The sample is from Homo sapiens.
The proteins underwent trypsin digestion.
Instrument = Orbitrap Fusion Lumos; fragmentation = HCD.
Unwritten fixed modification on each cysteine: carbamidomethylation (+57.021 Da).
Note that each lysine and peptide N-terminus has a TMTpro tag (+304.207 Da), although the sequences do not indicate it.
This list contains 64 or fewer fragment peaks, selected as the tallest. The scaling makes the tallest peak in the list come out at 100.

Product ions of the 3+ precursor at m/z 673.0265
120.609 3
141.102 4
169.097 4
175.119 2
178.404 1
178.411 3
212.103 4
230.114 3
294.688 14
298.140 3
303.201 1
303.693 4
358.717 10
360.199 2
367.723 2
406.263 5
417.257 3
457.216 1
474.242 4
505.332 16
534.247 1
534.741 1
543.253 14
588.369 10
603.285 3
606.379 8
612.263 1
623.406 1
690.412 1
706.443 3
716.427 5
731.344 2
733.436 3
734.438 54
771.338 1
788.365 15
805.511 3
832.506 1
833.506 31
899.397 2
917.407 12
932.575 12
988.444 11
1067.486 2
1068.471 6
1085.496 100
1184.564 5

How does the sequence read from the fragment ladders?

Precursor m/z 673.0265 at 3+ works out to 2016.058 Da neutral mass.

Start at 19.018 (water plus a proton) and follow the y series from the C-terminus:
y1 175.119: +156.101 = R
y3 360.199: +185.080 = maybe A + N, or G + Q; order not shown
y4 474.242: +114.043 = N
y5 603.285: +129.043 = E
y6 731.344: +128.059 = Q
y7 788.365: +57.021 = G
y8 917.407: +129.042 = E
y9 988.444: +71.037 = A
y10 1085.496: +97.052 = P
y11 1184.564: +99.068 = V
Whole peptide (MH+) minus the last y ion: 832.50 = unidentified residues

The b ladder begins at 1.007 (a proton) and is read from the N-terminus:
b1 406.263: +405.256 = T with the terminal +304.21
b2 505.332: +99.069 = V
b3 606.379: +101.047 = T
b4 734.438: +128.059 = Q
b5 833.506: +99.068 = V
b6 932.575: +99.069 = V

These singly charged ions give only part of the sequence: TVTQVVPAEGQEN{185.080}R.

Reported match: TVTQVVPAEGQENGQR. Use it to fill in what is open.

- GQ: calculated 185.080, observed 185.080
Peptide mass: 2016.056 Da (calculated).

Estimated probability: 0.99
Annotation:
- y1, 175.119
- y3, 360.199
- y4, 474.242
- y5, 603.285
- y6, 731.344
- y7, 788.365
- y8, 917.407
- y9, 988.444
- y10, 1085.496
- y10++, 543.253
- y11, 1184.564
- b1, 406.263
- b2, 505.332
- b3, 606.379
- b4, 734.438
- b5, 833.506
- b6, 932.575
- y4-NH3, 457.216
- y7-NH3, 771.338
- y8-H2O, 899.397
- y10-H2O, 1067.486
- y10-NH3, 1068.471
- y10-H2O++, 534.247
- y10-NH3++, 534.741
- b3-H2O, 588.369
- b4-H2O, 716.427
- a4, 706.443
- a5, 805.511
- int. PA-CO, 141.102
- int. PA, 169.097
- int. TQ-H2O, 212.103
- int. TQ, 230.114
- int. PAE, 298.140
- int. PAEGQE, 612.263